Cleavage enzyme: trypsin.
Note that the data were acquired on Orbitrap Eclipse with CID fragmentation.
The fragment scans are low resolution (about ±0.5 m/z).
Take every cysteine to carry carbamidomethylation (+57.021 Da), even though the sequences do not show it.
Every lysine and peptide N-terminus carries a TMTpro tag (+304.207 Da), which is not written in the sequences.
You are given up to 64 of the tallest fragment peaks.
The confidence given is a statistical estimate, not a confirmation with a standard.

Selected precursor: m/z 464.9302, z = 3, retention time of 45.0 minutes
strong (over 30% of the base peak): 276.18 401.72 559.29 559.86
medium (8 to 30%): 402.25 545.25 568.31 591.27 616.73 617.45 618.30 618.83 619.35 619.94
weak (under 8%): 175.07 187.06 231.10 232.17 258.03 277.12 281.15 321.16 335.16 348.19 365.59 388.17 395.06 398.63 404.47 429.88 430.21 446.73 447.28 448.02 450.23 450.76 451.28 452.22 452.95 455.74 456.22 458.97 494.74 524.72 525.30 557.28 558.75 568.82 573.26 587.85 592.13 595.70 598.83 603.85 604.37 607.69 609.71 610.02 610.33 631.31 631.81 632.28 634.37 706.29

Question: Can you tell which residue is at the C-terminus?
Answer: That is arginine (R).

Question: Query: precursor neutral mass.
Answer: Applying (m/z − 1.00728) × 3 yields 1391.769 Da.

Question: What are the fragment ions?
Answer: y1 175.07 | y2 276.18 | b4^2 401.72 | b7^2 559.29 | y5 591.27 | y5 M+1 592.13 | y6 706.29

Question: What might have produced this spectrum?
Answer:
  RLIDEGETR 95%

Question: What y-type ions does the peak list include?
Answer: y1, y2, y5 and y6.

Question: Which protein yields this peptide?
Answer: 5'-deoxynucleotidase (KY5_3241, A0A291Q990), residues 200 to 208.

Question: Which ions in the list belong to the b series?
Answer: b4 and b7.